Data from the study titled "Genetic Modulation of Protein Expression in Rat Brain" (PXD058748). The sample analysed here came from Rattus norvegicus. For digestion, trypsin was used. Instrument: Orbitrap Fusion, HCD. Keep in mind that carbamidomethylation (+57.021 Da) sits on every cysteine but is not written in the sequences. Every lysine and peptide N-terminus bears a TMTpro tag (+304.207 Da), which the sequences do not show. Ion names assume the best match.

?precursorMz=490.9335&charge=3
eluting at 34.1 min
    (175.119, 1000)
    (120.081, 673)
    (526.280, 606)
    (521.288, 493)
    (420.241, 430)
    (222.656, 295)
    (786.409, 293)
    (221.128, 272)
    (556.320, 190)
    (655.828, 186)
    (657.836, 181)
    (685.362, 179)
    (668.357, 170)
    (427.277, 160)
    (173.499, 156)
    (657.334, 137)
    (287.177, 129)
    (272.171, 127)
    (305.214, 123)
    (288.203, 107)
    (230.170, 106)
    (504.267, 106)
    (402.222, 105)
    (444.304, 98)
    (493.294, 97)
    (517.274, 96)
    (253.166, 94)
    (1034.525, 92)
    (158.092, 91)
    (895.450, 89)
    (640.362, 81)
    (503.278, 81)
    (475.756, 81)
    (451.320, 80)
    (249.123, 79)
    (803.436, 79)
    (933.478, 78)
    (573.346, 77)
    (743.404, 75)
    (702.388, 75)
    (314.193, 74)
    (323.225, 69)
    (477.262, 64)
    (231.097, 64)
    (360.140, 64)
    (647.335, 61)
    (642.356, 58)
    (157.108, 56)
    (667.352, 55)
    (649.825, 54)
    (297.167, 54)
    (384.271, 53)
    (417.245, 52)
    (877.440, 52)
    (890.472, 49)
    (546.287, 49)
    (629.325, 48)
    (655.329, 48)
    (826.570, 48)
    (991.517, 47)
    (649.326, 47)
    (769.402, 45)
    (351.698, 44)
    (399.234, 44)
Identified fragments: 120.081 [Imm-F], 157.108 [y1-H2O+], 158.092 [y1-NH3+], 175.119 [y1+], 221.128 [internal-TF-CO], 222.656 [y3++], 231.097 [internal-TE], 249.123 [internal-TF], 287.177 [y4++], 305.214 [whole tag], 314.193 [y2-NH3+], 351.698 [y5++], 360.140 [internal-TEE], 399.234 [internal-ELR], 402.222 [y6++], 420.241 [b1+], 427.277 [y3-NH3+], 444.304 [y3+], 475.756 [y7++], 493.294 [a2+], 503.278 [b2-H2O+], 517.274 [y8-H2O++], 521.288 [b2+], 526.280 [y8++], 556.320 [y4-NH3+], 573.346 [y4+], 640.362 [a3+], 668.357 [b3+], 685.362 [y5-NH3+], 702.388 [y5+], 769.402 [b4+], 786.409 [y6-NH3+], 803.436 [y6+], 933.478 [y7-NH3+], 1034.525 [y8-NH3+]
Sequences that fit:
1. DTFTEELRR 0.99
Mods: only the fixed ones; Precursor error: -0.8 ppm; Backbone bonds with an ion: 7 of 8; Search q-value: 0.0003; Protein match: RCG63619 (Ncbp2as2, A6IRV0); Position in protein: 71-79; Protein's organism: Rattus norvegicus; Precursor neutral mass: 1469.779 Da; Order not shown by the fragments: L7-R8